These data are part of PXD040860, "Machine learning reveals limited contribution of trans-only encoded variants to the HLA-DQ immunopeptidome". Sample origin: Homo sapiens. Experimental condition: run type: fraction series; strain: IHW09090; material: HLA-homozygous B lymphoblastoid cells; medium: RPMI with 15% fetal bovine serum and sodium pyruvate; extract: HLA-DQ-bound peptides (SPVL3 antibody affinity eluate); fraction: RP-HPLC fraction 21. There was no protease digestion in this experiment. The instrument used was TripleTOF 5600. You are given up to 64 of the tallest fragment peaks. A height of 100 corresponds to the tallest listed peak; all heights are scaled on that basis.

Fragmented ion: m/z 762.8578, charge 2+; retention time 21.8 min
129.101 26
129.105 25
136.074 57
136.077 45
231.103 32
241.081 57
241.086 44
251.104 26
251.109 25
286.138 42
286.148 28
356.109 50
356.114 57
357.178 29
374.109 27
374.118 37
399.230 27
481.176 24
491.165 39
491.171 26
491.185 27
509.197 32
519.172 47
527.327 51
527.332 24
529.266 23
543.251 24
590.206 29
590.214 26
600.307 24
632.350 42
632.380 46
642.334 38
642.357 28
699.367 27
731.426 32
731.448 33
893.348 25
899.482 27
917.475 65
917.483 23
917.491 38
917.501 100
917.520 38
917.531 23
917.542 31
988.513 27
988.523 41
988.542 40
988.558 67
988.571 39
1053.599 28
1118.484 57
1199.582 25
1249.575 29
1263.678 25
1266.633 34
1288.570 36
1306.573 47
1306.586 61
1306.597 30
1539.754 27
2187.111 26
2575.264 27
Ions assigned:
y6	632.350
y7	731.426
y9	917.491
y10	988.523
y12	1266.633
b3	374.118
b8	893.348
b11	1249.575
b12	1306.586
y9-H2O	899.482
b2-H2O	241.081
b3-H2O	356.109
b4-H2O	519.172
b5-H2O	590.206
b10-H2O	1118.484
b12-H2O	1288.570
internal GEV	286.138
internal AGEV	357.178
imm Y	136.077
First choice: EEDYAGEVKDLGLS [very high]
Mods: none; Elemental formula: C65H101N15O27; Theoretical neutral mass: 1523.6991 Da; Protein: Protein disulfide-isomerase A4 (PDIA4, P13667); Species: Homo sapiens; Precursor neutral mass: 1523.701 Da